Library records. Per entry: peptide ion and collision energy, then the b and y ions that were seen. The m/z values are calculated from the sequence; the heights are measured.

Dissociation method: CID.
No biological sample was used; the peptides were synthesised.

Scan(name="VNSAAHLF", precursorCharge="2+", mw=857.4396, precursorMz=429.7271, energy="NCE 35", msms=[(166.086, 14, "y1+"), (214.119, 47, "b2+"), (279.170, 6, "y2+"), (301.151, 10, "b3+"), (323.171, 2, "y6++"), (347.188, 6, "b7++"), (372.188, 4, "b4+"), (380.193, 4, "y7++"), (416.229, 7, "y3+"), (443.225, 1, "b5+"), (487.266, 34, "y4+"), (558.303, 18, "y5+"), (580.284, 5, "b6+"), (645.336, 100, "y6+"), (693.368, 11, "b7+"), (759.378, 15, "y7+")])

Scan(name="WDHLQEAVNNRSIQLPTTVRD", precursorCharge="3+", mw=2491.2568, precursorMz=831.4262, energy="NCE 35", msms=[(344.685, 1, "y6++"), (439.172, 10, "b3+"), (440.701, 3, "b7++"), (552.257, 9, "b4+"), (591.310, 1, "y5+"), (643.365, 6, "y11++"), (680.315, 11, "b5+"), (682.329, 2, "b11++"), (688.362, 24, "y6+"), (700.386, 9, "y12++"), (725.845, 21, "b12++"), (757.408, 30, "y13++"), (782.387, 12, "b13++"), (801.446, 10, "y7+"), (806.942, 10, "y14++"), (809.358, 8, "b6+"), (842.460, 40, "y15++"), (846.416, 10, "b14++"), (880.395, 6, "b7+"), (902.958, 18, "b15++"), (906.982, 47, "y16++"), (929.505, 10, "y8+"), (951.484, 1, "b16++"), (971.011, 100, "y17++"), (979.463, 4, "b8+"), (1002.008, 2, "b17++"), (1027.553, 69, "y18++"), (1042.589, 3, "y9+"), (1093.506, 3, "b9+"), (1096.083, 12, "y19++"), (1129.621, 4, "y10+"), (1153.596, 4, "y20++")])

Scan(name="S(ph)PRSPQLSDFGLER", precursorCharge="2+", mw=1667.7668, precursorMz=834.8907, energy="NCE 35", msms=[(304.162, 2, "y2+"), (417.246, 1, "y3+"), (423.697, 8, "b7++"), (474.267, 9, "y4+"), (508.192, 9, "b4+"), (524.727, 2, "b9++"), (532.772, 2, "y9++"), (581.299, 2, "y10++"), (598.261, 14, "b10++"), (605.244, 4, "b5+"), (621.336, 100, "y5+"), (626.772, 3, "b11++"), (683.314, 6, "b12++"), (702.865, 3, "y12++"), (733.303, 6, "b6+"), (736.362, 18, "y6+"), (747.835, 6, "b13++"), (751.392, 17, "y13++"), (823.394, 11, "y7+"), (846.387, 4, "b7+"), (933.419, 4, "b8+"), (936.479, 8, "y8+"), (1048.446, 41, "b9+"), (1161.590, 45, "y10+"), (1195.514, 3, "b10+"), (1248.622, 5, "y11+"), (1365.620, 3, "b12+"), (1404.723, 1, "y12+"), (1494.662, 5, "b13+")])

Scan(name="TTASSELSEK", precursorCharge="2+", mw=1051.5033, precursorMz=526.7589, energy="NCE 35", msms=[(203.103, 24, "b2+"), (276.155, 4, "y2+"), (361.172, 4, "b4+"), (363.187, 9, "y3+"), (425.711, 6, "y8++"), (448.204, 6, "b5+"), (476.271, 13, "y4+"), (605.314, 6, "y5+"), (690.330, 4, "b7+"), (692.346, 15, "y6+"), (777.362, 2, "b8+"), (779.378, 26, "y7+"), (850.415, 100, "y8+"), (906.405, 2, "b9+"), (951.463, 2, "y9+")])